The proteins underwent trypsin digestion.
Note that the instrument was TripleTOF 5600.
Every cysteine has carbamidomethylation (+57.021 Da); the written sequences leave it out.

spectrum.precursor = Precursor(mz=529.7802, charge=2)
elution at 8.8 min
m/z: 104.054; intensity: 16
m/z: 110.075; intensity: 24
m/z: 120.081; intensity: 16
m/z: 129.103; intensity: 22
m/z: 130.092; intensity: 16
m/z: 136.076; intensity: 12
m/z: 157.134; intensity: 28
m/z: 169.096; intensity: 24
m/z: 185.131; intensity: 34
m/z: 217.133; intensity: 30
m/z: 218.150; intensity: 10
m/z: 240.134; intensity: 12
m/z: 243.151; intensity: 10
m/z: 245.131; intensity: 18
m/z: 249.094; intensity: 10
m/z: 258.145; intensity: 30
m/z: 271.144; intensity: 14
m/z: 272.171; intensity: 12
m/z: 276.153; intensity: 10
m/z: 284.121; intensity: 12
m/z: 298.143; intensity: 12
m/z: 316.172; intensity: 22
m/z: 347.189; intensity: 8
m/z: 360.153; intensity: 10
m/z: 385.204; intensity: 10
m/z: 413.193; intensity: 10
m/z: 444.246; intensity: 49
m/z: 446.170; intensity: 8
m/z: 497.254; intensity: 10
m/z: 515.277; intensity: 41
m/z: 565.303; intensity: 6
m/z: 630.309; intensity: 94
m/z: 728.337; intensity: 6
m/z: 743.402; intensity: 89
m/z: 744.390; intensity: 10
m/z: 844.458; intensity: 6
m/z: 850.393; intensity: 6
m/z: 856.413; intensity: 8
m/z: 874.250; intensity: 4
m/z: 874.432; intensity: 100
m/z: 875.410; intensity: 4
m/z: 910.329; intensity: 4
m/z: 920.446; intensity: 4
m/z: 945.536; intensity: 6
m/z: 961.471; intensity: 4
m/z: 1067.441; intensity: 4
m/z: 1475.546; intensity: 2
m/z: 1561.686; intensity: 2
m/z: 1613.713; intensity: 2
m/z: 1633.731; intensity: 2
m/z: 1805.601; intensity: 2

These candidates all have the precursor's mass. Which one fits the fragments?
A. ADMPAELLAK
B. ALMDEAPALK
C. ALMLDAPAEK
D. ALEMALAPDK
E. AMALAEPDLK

C.

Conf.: secure, 99%
Peaks accounted for:
M immonium	104.054
y1-H2O+	129.103
a2+	157.134
AP internal	169.096
b2+	185.131
APA internal	240.134
LM internal	245.131
y5++	258.145
y2+	276.153
b3+	316.172
y3+	347.189
y4+	444.246
y5+	515.277
y6+	630.309
y7+	743.402
y8-H2O+	856.413
y8+	874.432